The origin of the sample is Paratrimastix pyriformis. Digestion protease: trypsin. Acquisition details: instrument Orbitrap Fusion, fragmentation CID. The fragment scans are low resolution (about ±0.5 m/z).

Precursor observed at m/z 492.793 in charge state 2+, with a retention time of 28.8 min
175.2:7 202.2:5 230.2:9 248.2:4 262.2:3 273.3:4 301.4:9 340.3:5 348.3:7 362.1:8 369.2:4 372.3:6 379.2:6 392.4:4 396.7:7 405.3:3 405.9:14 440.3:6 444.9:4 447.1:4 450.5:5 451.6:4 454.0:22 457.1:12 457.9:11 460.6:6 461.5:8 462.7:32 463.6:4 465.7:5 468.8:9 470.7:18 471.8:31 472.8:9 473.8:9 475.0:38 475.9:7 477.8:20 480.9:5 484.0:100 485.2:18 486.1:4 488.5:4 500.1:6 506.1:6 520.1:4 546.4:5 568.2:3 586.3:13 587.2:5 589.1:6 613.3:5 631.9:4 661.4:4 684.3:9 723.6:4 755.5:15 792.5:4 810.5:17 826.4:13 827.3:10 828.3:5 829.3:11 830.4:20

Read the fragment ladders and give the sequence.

Precursor: m/z 492.793; charge: 2+; neutral mass: 983.571 Da.

y-ion ladder, read starting at the C-terminus, from H2O plus a proton (19.018):
y1 175.2: +156.2 = R
y2 262.2: +87.0 = S
y4 500.1: +237.9 = a gap (could be H + T, in either order)
y5 613.3: +113.2 = L/I
y6 684.3: +71.0 = A
From the final y ion to the full peptide (MH+): 300.3 = A with the terminal +229.16

b ladder, read from the N-terminal end, beginning with a proton (1.007):
b1 301.4: +300.4 = A with the terminal +229.16
b2 372.3: +70.9 = A
b3 485.2: +112.9 = L/I
b4 586.3: +101.1 = T
b5 723.6: +137.3 = H
b6 810.5: +86.9 = S
From the last b ion to the whole peptide (MH+ - H2O): 156.1 = R

The peptide comes out as (+229.16)-AALTHSR, calculated mass 983.572 Da. The masses do not tell L from I, so that choice is not read from the ladders.

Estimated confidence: 98%
What each peak is: 175.2 (y1); 262.2 (y2); 273.3 (a1); 301.4 (b1); 372.3 (b2); 405.9 (b6^2); 457.1 (a3); 484.0 (prec-H2O^2); 485.2 (b3); 486.1 (b3 M+1); 500.1 (y4); 568.2 (b4-H2O); 586.3 (b4); 587.2 (b4 M+1); 613.3 (y5); 684.3 (y6); 723.6 (b5); 792.5 (b6-H2O); 810.5 (b6)